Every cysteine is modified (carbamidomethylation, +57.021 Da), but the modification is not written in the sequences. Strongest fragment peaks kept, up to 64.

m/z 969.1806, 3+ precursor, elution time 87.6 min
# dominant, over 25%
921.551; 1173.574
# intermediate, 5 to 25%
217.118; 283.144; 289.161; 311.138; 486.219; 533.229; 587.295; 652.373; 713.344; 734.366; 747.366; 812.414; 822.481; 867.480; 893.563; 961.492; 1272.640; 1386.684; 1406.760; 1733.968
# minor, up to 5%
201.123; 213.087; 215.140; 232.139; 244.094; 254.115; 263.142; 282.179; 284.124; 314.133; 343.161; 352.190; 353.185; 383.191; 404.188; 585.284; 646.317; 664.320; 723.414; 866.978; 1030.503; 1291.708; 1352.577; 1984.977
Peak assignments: 1173.574: y11, 921.551: b9, 486.219: internal-PSSVD, 822.481: b8, 289.161: y3, 1386.684: y13, 1406.760: b14, 1272.640: y12, 652.373: b6, 961.492: y9, 747.366: y7, 587.295: y11 2+, 533.229: y5, 723.414: b7, 404.188: y4, 213.087: internal-PD, 646.317: y6, 343.161: internal-DLN, 866.978: b17 2+, 232.139: y2, 215.140: internal-TL, 383.191: internal-VAPD, 1984.977: y19, 314.133: internal-PDT, 284.124: internal-APD
Putative peptide: RLVAPDAVVPSSVDLNVPDTLTLEDGGR (near certain, 99%)
Mods: none | Formula: C125H209N35O44 | Calculated mass: 2904.5193 Da | Intensity explained: 75% | From protein: Lipoprotein (MXAN_1477, Q1DC89)

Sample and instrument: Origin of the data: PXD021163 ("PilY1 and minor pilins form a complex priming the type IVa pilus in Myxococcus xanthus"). Sampled organism(s): Myxococcus xanthus DK 1622. The peptides come from proteins digested with trypsin. Instrument for these spectra: Q Exactive.